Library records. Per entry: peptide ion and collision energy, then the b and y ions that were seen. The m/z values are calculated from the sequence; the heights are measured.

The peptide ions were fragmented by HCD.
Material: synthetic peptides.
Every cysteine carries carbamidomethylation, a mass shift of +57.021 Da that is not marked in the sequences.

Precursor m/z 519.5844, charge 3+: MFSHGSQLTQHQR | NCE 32
> 175.119  362 y1
> 220.622  64 y3^2
> 279.116  149 b2
> 303.178  234 y2
> 335.175  149 y5^2
> 440.236  447 y3
> 527.773  404 y9^2
> 568.295  340 y4
> 596.302  447 y10^2
> 639.819  1000 y11^2
> 669.343  489 y5
> 713.353  468 y12^2
> 775.319  298 b7
> 782.427  106 y6
> 888.403  128 b8
> 910.485  85 y7
> 997.517  85 y8
> 1054.539  319 y9

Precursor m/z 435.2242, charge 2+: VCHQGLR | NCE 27
> 175.119  100 y1
> 260.106  210 b2
> 288.203  20 y2
> 305.675  770 y5^2
> 345.224  200 y3
> 385.690  960 y6^2
> 397.165  120 b3
> 473.283  400 y4
> 525.224  50 b4
> 610.342  1000 y5
> 770.373  230 y6

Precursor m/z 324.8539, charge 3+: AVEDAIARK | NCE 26
> 147.113  40 y1
> 171.113  220 b2
> 187.629  10 y3^2
> 244.171  110 y4^2
> 279.690  250 y5^2
> 303.214  120 y2
> 337.203  200 y6^2
> 374.251  1000 y3
> 401.725  330 y7^2
> 415.182  40 b4
> 451.259  130 y8^2
> 486.219  20 b5
> 487.335  470 y4
> 558.372  480 y5
> 673.399  500 y6
> 802.442  170 y7

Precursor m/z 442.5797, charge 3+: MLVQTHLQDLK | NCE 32
> 147.113  580 y1
> 245.132  260 b2
> 260.197  1000 y2
> 344.200  30 b3
> 375.224  100 y3
> 377.216  60 y6^2
> 427.740  90 y7^2
> 491.769  90 y8^2
> 503.282  150 y4
> 541.304  280 y9^2
> 590.313  30 b10^2
> 597.846  120 y10^2
> 616.366  260 y5
> 753.425  250 y6
> 854.473  440 y7
> 982.532  140 y8

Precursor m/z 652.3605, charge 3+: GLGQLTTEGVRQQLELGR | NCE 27
> 171.113  150 b2
> 228.134  30 b3
> 345.224  20 y3
> 356.193  50 b4
> 469.277  50 b5
> 500.288  50 y8^2
> 549.823  20 y9^2
> 570.325  20 b6
> 578.333  160 y10^2
> 587.351  20 y5
> 642.855  130 y11^2
> 693.378  340 y12^2
> 743.902  1000 y13^2
> 800.444  900 y14^2
> 864.474  70 y15^2
> 892.984  680 y16^2

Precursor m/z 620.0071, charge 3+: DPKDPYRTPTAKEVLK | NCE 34
> 147.113  410 y1
> 213.087  80 b2
> 260.197  270 y2
> 341.182  470 b3
> 359.265  100 y3
> 443.274  10 y8^2
> 456.209  80 b4
> 488.308  50 y4
> 586.291  10 b10^2
> 653.380  20 y11^2
> 687.440  20 y6
> 701.906  1000 y12^2
> 759.420  460 y13^2
> 823.467  220 y14^2
> 885.540  20 y8

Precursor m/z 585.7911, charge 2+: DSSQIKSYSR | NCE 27
> 418.157  286 b4
> 484.762  571 y8^2
> 512.246  571 y4
> 528.278  1000 y9^2
> 531.241  286 b5
> 640.341  857 y5
> 753.425  428 y6

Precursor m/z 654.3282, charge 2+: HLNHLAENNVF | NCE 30
> 166.086  50 y1
> 251.150  50 b2
> 265.155  40 y2
> 308.172  20 b5^2
> 343.690  40 b6^2
> 365.193  20 b3
> 408.212  70 b7^2
> 465.233  350 b8^2
> 502.252  50 b4
> 522.255  1000 b9^2
> 571.789  180 b10^2
> 615.336  80 b5
> 686.373  70 b6
> 815.416  60 b7
> 929.459  70 b8
> 1043.502  130 b9

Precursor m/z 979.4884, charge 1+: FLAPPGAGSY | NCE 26
> 551.246  50 y6
> 583.324  10 b6
> 648.299  1000 y7
> 654.361  70 b7
> 711.382  20 b8
> 719.336  100 y8
> 798.414  30 b9

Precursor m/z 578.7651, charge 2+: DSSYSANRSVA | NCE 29
> 189.123  50 y2
> 203.066  170 b2
> 290.098  100 b3
> 432.257  50 y4
> 434.220  60 y8^2
> 441.191  50 b8^2
> 453.162  30 b4
> 477.736  30 y9^2
> 484.707  70 b9^2
> 534.241  20 b10^2
> 540.194  40 b5
> 546.299  210 y5
> 617.337  380 y6
> 704.369  1000 y7
> 867.432  300 y8
> 881.375  50 b8
> 954.464  170 y9
> 968.407  130 b9
> 1067.475  20 b10

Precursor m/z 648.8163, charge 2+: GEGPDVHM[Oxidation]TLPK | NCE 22
> 187.071  10 b2
> 244.093  10 b3
> 244.166  390 y2
> 357.250  20 y3
> 456.173  50 b5
> 458.297  10 y4
> 527.273  180 y9^2
> 555.241  120 b6
> 555.784  1000 y10^2
> 575.763  10 b11^2
> 605.333  70 y5
> 692.300  70 b7
> 742.392  220 y6
> 841.460  80 y7
> 940.383  10 b9
> 1053.467  380 b10
> 1110.561  20 y10

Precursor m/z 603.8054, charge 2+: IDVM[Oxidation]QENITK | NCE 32
> 147.113  695 y1
> 229.118  769 b2
> 248.160  495 y2
> 328.187  242 b3
> 440.216  253 y7^2
> 475.287  347 y4
> 604.330  1000 y5
> 732.389  674 y6
> 978.492  389 y8
> 1093.519  463 y9

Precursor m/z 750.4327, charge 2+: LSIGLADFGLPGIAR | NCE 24
> 175.119  40 y1
> 201.123  100 b2
> 246.156  130 y2
> 314.207  20 b3
> 359.240  10 y3
> 371.229  250 b4
> 416.262  30 y4
> 484.313  130 b5
> 513.314  1000 y5
> 555.350  70 b6
> 565.322  20 y11^2
> 593.833  60 y12^2
> 626.398  130 y6
> 650.375  380 y13^2
> 670.377  100 b7
> 683.420  600 y7
> 693.891  50 y14^2
> 817.445  60 b8
> 830.488  370 y8
> 874.467  70 b9
> 945.515  670 y9
> 987.551  110 b10
> 1016.552  850 y10
> 1129.636  140 y11
> 1186.658  380 y12
> 1254.709  20 b13
> 1299.742  30 y13
> 1386.774  10 y14

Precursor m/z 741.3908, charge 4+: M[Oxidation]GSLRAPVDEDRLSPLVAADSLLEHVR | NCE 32
> 175.119  100 y1
> 205.064  10 b2
> 206.127  30 y3^2
> 270.648  20 y4^2
> 274.187  70 y2
> 327.190  70 y5^2
> 383.732  40 y6^2
> 411.246  180 y3
> 427.248  120 y7^2
> 484.762  50 y8^2
> 515.256  70 b14^3
> 520.280  70 y9^2
> 540.289  380 y4
> 547.607  40 b15^3
> 555.799  80 y10^2
> 585.302  40 b16^3
> 592.676  20 y16^3
> 605.333  20 y11^2
> 618.324  70 b17^3
> 631.018  10 y17^3
> 642.003  70 b18^3
> 653.373  570 y5
> 665.682  20 b19^3
> 672.322  10 b12^2
> 674.032  10 y18^3
> 704.025  10 b20^3
> 729.371  20 b7
> 766.457  160 y6
> 772.380  270 b14^2
> 801.427  20 y22^3
> 820.907  10 b15^2
> 851.439  20 b24^3
> 853.489  280 y7
> 877.449  1000 b16^2
> 897.125  30 b25^3
> 926.983  540 b17^2
> 943.467  40 b9
> 962.501  270 b18^2
> 968.516  330 y8
> 998.020  90 b19^2
> 1010.545  50 y18^2
> 1039.553  200 y9
> 1055.533  150 b20^2
> 1068.058  20 y19^2
> 1072.509  20 b10
> 1099.050  140 b21^2
> 1110.590  180 y10
> 1155.592  70 b22^2
> 1187.536  20 b11
> 1209.659  20 y11
> 1276.655  20 b24^2